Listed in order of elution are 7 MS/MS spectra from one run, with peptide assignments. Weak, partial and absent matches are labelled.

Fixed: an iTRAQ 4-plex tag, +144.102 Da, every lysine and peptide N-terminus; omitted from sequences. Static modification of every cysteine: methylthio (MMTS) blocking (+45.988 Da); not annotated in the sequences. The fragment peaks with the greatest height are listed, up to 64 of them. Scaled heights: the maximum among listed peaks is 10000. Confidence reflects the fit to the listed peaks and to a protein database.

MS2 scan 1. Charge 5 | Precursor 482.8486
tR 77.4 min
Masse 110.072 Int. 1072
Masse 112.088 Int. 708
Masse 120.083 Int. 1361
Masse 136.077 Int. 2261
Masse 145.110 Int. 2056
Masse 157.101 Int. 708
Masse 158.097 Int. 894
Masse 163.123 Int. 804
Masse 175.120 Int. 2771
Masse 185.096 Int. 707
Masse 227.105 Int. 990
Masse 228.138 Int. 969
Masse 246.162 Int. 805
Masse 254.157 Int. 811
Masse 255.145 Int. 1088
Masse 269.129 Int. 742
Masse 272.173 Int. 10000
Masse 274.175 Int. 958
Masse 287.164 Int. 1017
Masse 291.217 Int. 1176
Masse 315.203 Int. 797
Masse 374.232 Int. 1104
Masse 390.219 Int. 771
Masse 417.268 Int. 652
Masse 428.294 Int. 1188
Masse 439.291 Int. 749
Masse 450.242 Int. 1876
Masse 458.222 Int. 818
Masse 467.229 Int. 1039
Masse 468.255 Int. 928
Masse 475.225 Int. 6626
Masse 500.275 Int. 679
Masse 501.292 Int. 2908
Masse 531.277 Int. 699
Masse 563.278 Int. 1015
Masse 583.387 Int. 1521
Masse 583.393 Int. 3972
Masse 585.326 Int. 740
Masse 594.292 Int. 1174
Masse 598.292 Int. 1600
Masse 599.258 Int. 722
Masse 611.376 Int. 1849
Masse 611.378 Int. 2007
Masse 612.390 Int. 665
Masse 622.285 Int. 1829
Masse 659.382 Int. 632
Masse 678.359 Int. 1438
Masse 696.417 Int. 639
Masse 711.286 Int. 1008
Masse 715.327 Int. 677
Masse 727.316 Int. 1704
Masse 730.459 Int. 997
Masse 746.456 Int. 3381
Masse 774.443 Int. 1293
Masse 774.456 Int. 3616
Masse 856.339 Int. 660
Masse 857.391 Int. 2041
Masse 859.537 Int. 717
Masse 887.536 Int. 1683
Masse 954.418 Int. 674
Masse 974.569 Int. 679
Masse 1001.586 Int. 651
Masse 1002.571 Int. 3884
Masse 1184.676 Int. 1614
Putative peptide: KGHYLNVTAPSPEEMYER selected as M+1
Certainty: 0.65
Alternatives: none
Assignments: 110.07: imm(H); 112.09: imm(R-NH3); 136.08: imm(Y); 145.11: tag ion; 175.12: y1; 467.23: y3; 501.29: b6++; 583.39: a3; 611.38: b3; 727.32: y5; 746.46: a4; 774.46: b4; 856.34: y6; 859.54: a5; 887.54: b5; 1001.59: b6; 1184.68: b8-NH3

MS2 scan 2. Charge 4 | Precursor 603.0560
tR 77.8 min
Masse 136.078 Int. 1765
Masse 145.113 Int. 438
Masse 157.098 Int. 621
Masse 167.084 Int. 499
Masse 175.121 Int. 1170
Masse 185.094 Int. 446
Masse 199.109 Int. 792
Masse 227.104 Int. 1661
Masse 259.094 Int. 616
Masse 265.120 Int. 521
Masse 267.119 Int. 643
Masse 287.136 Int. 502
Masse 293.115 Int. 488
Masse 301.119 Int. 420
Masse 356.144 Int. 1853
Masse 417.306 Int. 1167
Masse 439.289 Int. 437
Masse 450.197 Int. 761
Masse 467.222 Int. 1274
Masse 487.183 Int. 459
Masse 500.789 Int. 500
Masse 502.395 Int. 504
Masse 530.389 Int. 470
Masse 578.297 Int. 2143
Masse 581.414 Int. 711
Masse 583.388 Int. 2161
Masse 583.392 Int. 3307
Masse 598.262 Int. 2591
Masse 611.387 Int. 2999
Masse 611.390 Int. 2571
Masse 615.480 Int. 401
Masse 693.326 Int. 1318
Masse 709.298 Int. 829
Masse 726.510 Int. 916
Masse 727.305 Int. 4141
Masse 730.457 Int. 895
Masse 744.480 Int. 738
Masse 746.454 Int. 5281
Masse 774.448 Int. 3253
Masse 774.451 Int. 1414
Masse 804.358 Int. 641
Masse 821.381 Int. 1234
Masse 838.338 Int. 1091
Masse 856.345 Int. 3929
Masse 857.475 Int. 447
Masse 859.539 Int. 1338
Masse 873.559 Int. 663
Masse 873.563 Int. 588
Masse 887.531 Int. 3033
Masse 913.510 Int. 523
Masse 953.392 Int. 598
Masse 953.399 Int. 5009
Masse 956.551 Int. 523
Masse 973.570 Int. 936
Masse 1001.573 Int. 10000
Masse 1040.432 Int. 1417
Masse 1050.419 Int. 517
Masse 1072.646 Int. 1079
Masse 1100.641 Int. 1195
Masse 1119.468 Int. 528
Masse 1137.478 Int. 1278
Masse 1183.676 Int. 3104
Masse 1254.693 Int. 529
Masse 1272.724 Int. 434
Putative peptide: KGHYLNVTAPSPEEMYER
Certainty: 0.99
Alternatives: none
Elemental formula: C101[13C]6H165N27[15N]2O32S
Assignments: 175.12: y1; 259.09: internal EE; 287.14: y2-NH3; 356.14: internal PEE; 417.31: b1; 450.20: y3-NH3; 467.22: y3; 487.18: internal PEEM; 583.39: a3; 598.26: y4; 611.39: b3; 709.30: y5-H2O; 727.31: y5; 746.45: a4; 774.45: b4; 838.34: y6-H2O; 856.35: y6; 859.54: a5; 887.53: b5; 953.40: y7; 1001.57: b6; 1040.43: y8; 1072.65: a7; 1100.64: b7; 1119.47: y9-H2O; 1137.48: y9; 1183.68: b8-H2O; 1272.72: b9

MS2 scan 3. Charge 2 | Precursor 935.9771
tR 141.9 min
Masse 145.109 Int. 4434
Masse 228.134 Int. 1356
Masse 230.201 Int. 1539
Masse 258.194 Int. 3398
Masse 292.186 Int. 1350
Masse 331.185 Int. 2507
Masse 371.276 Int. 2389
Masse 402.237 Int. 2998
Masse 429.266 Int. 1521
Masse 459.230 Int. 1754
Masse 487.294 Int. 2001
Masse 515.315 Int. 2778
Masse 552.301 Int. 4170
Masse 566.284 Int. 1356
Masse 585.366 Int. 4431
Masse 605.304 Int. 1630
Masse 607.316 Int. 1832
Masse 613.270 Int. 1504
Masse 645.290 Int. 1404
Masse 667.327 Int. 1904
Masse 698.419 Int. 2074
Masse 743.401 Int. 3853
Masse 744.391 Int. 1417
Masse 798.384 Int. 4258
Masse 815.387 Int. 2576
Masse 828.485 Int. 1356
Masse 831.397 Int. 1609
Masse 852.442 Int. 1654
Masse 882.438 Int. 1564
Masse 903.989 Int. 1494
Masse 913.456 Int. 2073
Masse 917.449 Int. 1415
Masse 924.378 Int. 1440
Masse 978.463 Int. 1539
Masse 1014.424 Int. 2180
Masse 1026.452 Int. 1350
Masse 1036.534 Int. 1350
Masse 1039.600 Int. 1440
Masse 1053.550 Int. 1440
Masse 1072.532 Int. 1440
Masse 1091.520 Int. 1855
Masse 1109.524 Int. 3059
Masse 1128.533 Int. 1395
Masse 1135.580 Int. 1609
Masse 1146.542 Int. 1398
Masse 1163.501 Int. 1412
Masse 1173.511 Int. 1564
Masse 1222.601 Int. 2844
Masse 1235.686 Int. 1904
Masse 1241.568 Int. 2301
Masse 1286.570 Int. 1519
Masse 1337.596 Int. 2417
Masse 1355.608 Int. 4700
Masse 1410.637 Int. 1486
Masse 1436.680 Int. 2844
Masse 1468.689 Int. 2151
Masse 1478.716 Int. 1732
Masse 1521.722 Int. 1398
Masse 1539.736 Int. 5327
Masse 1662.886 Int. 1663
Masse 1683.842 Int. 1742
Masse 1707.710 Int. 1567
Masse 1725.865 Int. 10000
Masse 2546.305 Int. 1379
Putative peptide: LIVDLM(ox)YEGGISNMR
Certainty: 0.75
Alternatives: LIVDLMYEGGISNM(ox)R, 0.15
Organism: Acidithiobacillus ferrooxidans
Assignments, assuming the first: 145.11: tag ion; 230.20: a1; 258.19: b1; 371.28: b2; 585.37: b4; 798.38: y14-H2O++; 1026.45: y9; 1173.51: y10; 1286.57: y11; 1337.60: y12-CH4SO; 1436.68: y13-CH4SO

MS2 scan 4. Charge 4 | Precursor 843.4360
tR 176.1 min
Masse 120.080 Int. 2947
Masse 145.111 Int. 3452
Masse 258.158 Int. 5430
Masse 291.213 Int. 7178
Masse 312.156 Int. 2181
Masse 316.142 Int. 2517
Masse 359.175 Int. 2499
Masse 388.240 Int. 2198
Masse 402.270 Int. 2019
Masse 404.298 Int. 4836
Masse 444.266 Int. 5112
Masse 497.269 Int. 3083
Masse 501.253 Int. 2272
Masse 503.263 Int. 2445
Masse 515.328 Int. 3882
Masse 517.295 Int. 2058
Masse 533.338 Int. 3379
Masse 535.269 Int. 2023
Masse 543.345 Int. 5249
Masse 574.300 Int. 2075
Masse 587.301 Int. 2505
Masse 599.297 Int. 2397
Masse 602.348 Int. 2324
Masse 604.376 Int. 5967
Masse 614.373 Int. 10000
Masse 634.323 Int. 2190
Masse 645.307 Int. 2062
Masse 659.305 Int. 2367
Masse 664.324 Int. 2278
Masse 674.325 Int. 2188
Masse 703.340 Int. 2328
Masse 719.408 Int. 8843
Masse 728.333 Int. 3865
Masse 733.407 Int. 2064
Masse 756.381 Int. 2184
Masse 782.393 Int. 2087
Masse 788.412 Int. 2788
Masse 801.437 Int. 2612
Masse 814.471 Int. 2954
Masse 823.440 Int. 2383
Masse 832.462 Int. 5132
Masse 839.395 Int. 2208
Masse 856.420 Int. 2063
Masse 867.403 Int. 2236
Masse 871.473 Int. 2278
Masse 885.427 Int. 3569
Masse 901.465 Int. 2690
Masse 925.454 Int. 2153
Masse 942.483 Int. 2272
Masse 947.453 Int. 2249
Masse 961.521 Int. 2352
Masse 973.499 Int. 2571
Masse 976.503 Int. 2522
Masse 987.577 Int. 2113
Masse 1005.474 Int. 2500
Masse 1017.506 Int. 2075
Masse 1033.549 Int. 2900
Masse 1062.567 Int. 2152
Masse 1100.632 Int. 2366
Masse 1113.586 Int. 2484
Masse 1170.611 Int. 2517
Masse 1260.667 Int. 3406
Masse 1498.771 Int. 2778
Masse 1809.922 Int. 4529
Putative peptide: LWVAPSCSLLHTPVDLEQETELDAELK
Certainty: 0.99
Alternatives: none
Elemental formula: C144[13C]6H240N34[15N]2O47S2
Organism: Acidithiobacillus ferrooxidans
Assignments: 291.21: y1; 312.16: internal PVD; 404.30: y2; 444.27: b2; 515.33: y3-H2O; 533.34: y3; 543.35: b3; 587.30: y9-H2O++; 604.38: y4; 614.37: b4; 719.41: y5; 814.47: y6-H2O; 947.45: b7; 961.52: y7; 976.50: y25+++; 1017.51: b17-H2O++; 1062.57: y8; 1260.67: b10; 1498.77: b12; 1809.92: b15

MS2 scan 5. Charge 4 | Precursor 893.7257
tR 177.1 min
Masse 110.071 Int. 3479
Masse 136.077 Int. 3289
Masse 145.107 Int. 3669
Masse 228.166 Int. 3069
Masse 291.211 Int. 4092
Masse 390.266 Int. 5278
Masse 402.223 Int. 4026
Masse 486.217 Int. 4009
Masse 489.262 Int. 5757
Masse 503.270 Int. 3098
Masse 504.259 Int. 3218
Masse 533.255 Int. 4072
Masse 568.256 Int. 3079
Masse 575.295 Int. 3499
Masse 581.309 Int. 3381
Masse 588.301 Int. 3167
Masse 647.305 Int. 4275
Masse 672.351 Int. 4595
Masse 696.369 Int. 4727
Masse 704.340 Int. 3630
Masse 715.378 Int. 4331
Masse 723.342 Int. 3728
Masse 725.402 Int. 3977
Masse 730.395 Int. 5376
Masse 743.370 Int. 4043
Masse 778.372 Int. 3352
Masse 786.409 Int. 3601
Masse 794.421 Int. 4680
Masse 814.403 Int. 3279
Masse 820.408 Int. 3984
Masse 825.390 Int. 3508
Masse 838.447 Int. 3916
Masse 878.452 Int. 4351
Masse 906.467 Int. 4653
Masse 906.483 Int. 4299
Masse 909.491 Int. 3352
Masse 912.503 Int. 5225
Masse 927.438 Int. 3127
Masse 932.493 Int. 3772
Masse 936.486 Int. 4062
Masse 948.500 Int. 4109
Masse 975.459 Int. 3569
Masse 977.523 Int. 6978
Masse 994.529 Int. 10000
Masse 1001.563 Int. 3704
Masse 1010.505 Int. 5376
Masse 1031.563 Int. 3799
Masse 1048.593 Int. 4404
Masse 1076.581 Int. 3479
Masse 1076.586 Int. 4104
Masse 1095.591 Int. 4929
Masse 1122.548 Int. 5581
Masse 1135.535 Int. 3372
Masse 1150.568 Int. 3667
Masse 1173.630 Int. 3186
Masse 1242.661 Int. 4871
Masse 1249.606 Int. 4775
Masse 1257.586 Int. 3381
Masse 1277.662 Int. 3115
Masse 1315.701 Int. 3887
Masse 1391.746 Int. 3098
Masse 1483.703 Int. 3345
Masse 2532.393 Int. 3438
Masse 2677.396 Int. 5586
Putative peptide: HRPEIEAVLSDISGTPLELQFTPHLMPMIR
Certainty: 0.90
Alternatives: none
Elemental formula: C157[13C]3H259N42[15N]O45S2
Organism: Acidithiobacillus ferrooxidans
Assignments: 110.07: imm(H); 145.11: tag ion; 402.22: y3-NH3; 489.26: b7++; 696.37: b11++; 906.48: b6; 932.49: y25+++; 977.52: b7; 994.53: y8; 1048.59: a8; 1076.59: b8; 1095.59: y9; 1242.66: y10; 1391.75: b11

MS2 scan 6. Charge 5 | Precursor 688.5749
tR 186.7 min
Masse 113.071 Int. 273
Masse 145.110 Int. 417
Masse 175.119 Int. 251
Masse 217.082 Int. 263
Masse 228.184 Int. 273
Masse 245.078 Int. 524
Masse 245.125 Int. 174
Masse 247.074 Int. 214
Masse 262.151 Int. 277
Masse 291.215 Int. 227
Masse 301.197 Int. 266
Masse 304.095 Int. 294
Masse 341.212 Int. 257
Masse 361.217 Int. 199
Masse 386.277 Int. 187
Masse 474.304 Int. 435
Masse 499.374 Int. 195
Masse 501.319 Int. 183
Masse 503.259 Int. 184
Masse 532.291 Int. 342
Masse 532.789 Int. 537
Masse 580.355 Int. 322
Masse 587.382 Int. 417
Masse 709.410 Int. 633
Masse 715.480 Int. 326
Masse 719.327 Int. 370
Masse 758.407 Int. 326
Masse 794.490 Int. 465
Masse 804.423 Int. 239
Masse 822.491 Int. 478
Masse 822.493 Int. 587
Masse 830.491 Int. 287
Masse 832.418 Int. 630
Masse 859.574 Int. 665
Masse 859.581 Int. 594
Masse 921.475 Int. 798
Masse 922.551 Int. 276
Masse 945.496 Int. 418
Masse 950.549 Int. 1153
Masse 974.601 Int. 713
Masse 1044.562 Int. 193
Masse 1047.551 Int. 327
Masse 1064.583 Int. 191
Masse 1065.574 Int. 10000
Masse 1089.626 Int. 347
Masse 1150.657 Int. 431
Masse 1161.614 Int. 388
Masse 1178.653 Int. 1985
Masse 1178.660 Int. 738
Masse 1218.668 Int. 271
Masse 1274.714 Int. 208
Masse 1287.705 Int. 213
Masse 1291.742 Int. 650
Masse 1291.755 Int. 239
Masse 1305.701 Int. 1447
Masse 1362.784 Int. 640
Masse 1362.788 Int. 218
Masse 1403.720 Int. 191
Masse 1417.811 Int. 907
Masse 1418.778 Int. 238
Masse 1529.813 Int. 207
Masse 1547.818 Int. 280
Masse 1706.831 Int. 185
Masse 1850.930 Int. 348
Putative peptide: YKELQDIIAILGMDELSEDDKLLVSR
Certainty: 0.99
Alternatives: none
Elemental formula: C144[13C]9H256N35[15N]3O48S
Organism: Acidithiobacillus ferrooxidans
Assignments: 145.11: tag ion; 175.12: y1; 217.08: internal SE; 245.08: internal DE; 245.13: y2-NH3; 247.07: internal MD; 262.15: y2; 304.10: internal GMD; 361.22: y3; 474.30: y4; 503.26: internal DDK; 580.36: b2; 587.38: y5; 709.41: b3; 822.49: b4; 859.58: y6; 922.55: a5; 950.55: b5; 974.60: y7; 1044.56: y25+++; 1047.55: b6-H2O; 1065.57: b6; 1089.63: y8; 1150.66: a7; 1161.61: b7-NH3; 1178.65: y20-H2O++; 1178.66: b7; 1218.67: y9; 1274.71: b8-NH3; 1287.71: y10-H2O; 1291.76: b8; 1305.70: y10; 1362.79: b9; 1418.78: y11; 1529.81: y12-H2O; 1547.82: y12; 1850.93: y15

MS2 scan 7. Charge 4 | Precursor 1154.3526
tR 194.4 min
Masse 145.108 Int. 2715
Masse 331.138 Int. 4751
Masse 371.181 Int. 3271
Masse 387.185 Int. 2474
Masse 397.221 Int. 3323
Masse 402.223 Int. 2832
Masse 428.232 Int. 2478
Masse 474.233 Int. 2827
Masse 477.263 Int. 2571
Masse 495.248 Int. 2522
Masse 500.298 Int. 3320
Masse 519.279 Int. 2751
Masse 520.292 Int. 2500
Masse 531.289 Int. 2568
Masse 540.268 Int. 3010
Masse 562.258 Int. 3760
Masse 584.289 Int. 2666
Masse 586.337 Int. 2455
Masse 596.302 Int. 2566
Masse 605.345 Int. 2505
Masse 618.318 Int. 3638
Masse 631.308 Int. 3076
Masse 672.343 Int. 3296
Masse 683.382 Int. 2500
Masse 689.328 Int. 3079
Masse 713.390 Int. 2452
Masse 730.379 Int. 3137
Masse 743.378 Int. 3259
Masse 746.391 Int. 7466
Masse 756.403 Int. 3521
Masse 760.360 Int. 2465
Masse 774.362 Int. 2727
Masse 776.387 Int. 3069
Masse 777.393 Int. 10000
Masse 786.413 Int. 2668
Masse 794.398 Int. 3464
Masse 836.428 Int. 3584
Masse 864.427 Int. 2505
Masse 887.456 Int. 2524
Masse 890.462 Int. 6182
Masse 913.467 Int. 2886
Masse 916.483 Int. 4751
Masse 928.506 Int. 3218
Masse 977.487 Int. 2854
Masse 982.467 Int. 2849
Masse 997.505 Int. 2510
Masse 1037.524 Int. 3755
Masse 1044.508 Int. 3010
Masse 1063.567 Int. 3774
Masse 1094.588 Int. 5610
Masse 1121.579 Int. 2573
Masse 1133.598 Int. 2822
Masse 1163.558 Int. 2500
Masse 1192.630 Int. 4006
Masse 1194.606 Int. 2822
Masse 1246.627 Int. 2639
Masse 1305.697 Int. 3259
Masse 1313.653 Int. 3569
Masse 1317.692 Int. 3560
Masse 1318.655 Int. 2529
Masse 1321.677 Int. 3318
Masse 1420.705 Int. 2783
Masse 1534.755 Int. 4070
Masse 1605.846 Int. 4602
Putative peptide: VFQEEIFGPVVSVTTFKDEAEALAIANDIEFGLGAGVWTR
Certainty: 0.90
Alternatives: none
Elemental formula: C207[13C]6H325N49[15N]2O63
Organism: Acidithiobacillus ferrooxidans
Assignments: 145.11: tag ion; 631.31: b4-NH3; 672.34: y6-NH3; 746.39: y7; 760.36: b5-NH3; 777.39: b5; 794.40: y15-H2O++; 890.46: b6; 916.48: y9; 1037.52: b7; 1063.57: y10; 1192.63: y11; 1305.70: y12; 1420.71: y13; 1534.76: y14

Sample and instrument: The sample originates from Acidithiobacillus ferrooxidans ATCC 53993. Digestion was done with trypsin. The mass spectrometer was TripleTOF 5600.